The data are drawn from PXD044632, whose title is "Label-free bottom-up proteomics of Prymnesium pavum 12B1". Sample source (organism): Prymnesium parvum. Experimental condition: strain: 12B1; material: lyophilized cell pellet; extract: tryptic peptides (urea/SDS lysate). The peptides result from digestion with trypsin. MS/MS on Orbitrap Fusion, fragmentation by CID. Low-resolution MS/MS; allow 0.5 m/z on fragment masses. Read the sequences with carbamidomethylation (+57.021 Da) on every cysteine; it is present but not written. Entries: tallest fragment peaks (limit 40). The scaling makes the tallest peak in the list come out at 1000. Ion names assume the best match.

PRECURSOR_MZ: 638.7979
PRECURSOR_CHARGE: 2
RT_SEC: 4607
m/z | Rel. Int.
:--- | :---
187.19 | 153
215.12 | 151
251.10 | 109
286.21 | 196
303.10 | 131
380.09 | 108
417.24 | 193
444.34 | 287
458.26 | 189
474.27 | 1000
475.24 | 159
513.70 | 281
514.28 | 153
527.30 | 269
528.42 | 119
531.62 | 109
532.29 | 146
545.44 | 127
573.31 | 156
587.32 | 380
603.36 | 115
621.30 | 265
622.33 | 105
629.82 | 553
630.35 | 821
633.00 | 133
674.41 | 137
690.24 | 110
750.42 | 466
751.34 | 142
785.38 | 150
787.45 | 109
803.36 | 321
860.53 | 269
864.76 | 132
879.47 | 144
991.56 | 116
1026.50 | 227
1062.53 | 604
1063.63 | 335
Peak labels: 303.10 (y3); 417.24 (y4); 474.27 (y5); 587.32 (y6); 750.42 (y7); 879.47 (y8); 1026.50 (y9); 513.70 (y9²⁺); 251.10 (b2); 527.30 (b4); 690.24 (b5); 803.36 (b6); 860.53 (b7); 286.21 (y3-NH3); 785.38 (b6-H2O); 629.82 (precursor-H2O²⁺); 475.24 (y5+i); 528.42 (b4+i); 751.34 (y7+i)
Candidate: YSFEYLGNGAR
Estimated confidence: high
Close rivals: nothing close
Modifications: none
Chemical formula: C58H81N15O18
Precursor error: -5.6 ppm
Matched intensity: 54%
Cleavages seen: 7 of 10
Protein: Uncharacterized protein (AB1Y20_021623, A0AB34JM46)
Location: 1625-1635
Species: Prymnesium parvum
Order taken from the database: Y1-S2, G9-R11